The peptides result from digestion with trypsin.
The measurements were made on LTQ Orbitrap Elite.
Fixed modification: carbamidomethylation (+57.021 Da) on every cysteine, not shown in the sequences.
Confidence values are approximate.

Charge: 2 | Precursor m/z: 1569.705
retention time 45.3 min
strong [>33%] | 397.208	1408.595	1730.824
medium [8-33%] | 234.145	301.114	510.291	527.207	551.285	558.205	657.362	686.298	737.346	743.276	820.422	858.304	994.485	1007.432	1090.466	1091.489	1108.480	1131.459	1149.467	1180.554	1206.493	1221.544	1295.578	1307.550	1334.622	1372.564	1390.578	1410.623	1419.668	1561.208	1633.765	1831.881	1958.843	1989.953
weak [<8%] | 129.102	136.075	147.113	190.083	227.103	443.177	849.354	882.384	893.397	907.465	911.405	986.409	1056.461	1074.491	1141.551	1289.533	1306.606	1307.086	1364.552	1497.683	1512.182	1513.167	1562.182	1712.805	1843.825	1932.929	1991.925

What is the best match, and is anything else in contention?
- N(+0.98)GQPESEDKYGTTPPQLDADSSYFLYSK - 0.98

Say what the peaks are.
y1-H2O: 129.102
imm(Y): 136.075
y1: 147.113
internal PE: 227.103
y2: 234.145
b3: 301.114
y3: 397.208
internal PESE: 443.177
y4: 510.291
b5: 527.207
internal PPQLD: 551.285
internal PESED: 558.205
y5: 657.362
internal PESEDK: 686.298
b7: 743.276
y6: 820.422
b8: 858.304
y7: 907.465
b9: 986.409
y8: 994.485
y9-H2O: 1091.489
b10-H2O: 1131.459
b10: 1149.467
y10: 1180.554
b11: 1206.493
b12-H2O: 1289.533
y11: 1295.578
y23²⁺: 1306.606
b12: 1307.550
b13-H2O: 1390.578
b13: 1408.595
y25-H2O²⁺: 1410.623
y25²⁺: 1419.668
y27²⁺: 1512.182
p-NH3²⁺: 1561.208
y14: 1633.765
y15-H2O: 1712.805
y15: 1730.824
y16: 1831.881
b17: 1843.825
y17: 1932.929
b18: 1958.843
y18: 1989.953

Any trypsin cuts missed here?
The peptide has 1, after K9.

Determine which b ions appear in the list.
b3, b5, b7, b8, b9, b10, b11, b12, b13, b17 and b18.

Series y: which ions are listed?
y1, y2, y3, y4, y5, y6, y7, y8, y10, y11, y14, y15, y16, y17, y18, y23, y25 and y27.